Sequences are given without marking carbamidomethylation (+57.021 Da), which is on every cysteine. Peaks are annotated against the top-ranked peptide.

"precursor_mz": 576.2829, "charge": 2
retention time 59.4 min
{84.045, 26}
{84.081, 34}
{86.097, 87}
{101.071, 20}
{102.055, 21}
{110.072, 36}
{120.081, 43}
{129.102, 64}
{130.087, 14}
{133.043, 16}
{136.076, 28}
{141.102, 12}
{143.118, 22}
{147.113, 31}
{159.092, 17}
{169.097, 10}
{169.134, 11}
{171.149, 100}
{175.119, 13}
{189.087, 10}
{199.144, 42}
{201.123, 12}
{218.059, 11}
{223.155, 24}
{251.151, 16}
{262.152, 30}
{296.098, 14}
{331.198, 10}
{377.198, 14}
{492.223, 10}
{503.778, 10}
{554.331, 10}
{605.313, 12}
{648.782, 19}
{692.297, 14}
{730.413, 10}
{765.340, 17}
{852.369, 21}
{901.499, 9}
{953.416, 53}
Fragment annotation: 175.119 = y1 | 377.198 = y3 | 492.223 = y4 | 605.313 = y5 | 765.340 = y6 | 852.369 = y7 | 953.416 = y8 | 199.144 = b2 | 171.149 = a2 | 86.097 = L/I immonium | 133.043 = C(cam) immonium
ID: VVTSCLDMAR (99%)
PTMs: only the fixed ones; Calculated monoisotopic mass: 1150.5475 Da; Error: +3.3 ppm; Explained intensity: 40%; Bond coverage: 7 of 9; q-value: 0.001; Measured neutral mass: 1150.551 Da; Termini: one end was not made by the enzyme; Order not fixed by the main ion series: M8-A9

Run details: The sample was obtained from Nematostella vectensis. Cleavage enzyme: trypsin. Mass spectrometer Q Exactive, fragmentation HCD.